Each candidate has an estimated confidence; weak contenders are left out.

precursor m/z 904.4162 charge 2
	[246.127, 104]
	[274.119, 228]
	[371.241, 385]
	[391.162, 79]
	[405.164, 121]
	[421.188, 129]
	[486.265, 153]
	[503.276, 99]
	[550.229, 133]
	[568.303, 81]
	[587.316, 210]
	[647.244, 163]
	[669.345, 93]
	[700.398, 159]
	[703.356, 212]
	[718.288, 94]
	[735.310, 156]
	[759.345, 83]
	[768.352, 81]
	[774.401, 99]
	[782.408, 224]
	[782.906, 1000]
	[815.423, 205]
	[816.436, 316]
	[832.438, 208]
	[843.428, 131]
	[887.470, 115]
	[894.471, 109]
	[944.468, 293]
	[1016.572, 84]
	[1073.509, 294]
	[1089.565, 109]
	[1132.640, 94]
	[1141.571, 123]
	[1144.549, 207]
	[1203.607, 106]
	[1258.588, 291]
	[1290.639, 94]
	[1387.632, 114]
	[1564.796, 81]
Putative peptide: SWFENAEEDLTDPVR
Confidence: very high
Formula: C79H114N20O29
Monoisotopic mass: 1806.8061 Da
Cleavages seen: 11 of 14
Organism: Homo sapiens
Neutral mass: 1806.818 Da
Peak assignments: 371.241: y3, 486.265: y4, 587.316: y5, 700.398: y6, 815.423: y7, 944.468: y8, 1073.509: y9, 1144.549: y10, 1258.588: y11, 1387.632: y12, 274.119: b2, 421.188: b3, 550.229: b4, 735.310: b6, 759.345: y13-NH3^2, 647.244: b5-NH3, 718.288: b6-NH3, 246.127: a2, 391.162: internal-FEN

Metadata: Organism of origin: Homo sapiens. Sample conditions: material: cerebral cortex; clinical group: chronic traumatic encephalopathy; extract: sarkosyl-insoluble fraction. Enzyme used for proteolysis: trypsin. The instrument used was timsTOF Pro.